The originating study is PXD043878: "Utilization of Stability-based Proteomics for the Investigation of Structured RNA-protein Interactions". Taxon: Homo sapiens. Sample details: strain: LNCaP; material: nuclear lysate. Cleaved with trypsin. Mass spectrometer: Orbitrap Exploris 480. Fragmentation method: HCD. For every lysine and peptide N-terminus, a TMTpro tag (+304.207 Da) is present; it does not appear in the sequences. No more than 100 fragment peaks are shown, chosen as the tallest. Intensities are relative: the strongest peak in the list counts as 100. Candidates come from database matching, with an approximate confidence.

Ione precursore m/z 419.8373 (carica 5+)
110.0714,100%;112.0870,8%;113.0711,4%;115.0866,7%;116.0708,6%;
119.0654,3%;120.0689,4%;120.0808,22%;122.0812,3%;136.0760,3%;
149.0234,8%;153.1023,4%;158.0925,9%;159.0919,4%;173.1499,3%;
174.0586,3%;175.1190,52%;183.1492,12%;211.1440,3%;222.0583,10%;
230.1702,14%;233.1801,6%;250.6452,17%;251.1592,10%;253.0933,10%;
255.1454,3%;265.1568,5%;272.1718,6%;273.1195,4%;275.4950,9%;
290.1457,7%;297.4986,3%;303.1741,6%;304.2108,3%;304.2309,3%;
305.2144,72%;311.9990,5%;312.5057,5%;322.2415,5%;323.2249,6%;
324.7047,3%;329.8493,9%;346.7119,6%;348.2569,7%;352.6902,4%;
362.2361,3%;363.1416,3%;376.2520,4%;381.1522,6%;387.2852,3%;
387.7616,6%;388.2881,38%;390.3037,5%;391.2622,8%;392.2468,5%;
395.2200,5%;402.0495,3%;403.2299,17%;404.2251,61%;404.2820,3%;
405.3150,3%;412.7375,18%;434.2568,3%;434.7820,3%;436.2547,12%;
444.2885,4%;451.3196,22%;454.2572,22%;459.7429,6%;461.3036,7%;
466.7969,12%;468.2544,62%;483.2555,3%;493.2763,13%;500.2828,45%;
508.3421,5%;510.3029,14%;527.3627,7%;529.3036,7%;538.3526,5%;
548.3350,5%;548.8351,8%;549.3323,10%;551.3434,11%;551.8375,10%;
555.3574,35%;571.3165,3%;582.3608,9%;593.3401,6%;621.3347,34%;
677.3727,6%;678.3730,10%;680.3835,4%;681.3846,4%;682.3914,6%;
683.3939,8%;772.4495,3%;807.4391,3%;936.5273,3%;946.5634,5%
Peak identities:
y(1)	175.1190
y(2)	290.1457
y(3)	403.2299
y(4)	500.2828
y(4)(2+)	250.6452
y(5)(2+)	466.7969
b(2)	555.3574
b(3)(2+)	346.7119
b(4)	807.4391
b(4)(2+)	404.2251
b(5)(2+)	468.2544
b(5)(3+)	312.5057
y(1)-17	158.0925
y(2)-17	273.1195
y(4)-17	483.2555
b(4)-18(2+)	395.2200
b(5)-17(2+)	459.7429
a(1)	390.3037
a(2)	527.3627
internal PL-28	183.1492
internal PL	211.1440
internal HD	253.0933
internal HDQ	381.1522
Imm-H	110.0714
Imm-R-17	112.0870
intact tag	305.2144
Peptide candidates:
  IHHDQPMKPLDR (99%)
Modifications: only the fixed ones; Calculated mass: 2094.1654 Da; Error: -7.3 ppm; Share of listed intensity explained: 51%; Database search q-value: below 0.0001; From protein: UDP-glucuronosyltransferase 2B15 (UGT2B15, P54855); Organism: Homo sapiens; Neutral mass: 2094.150 Da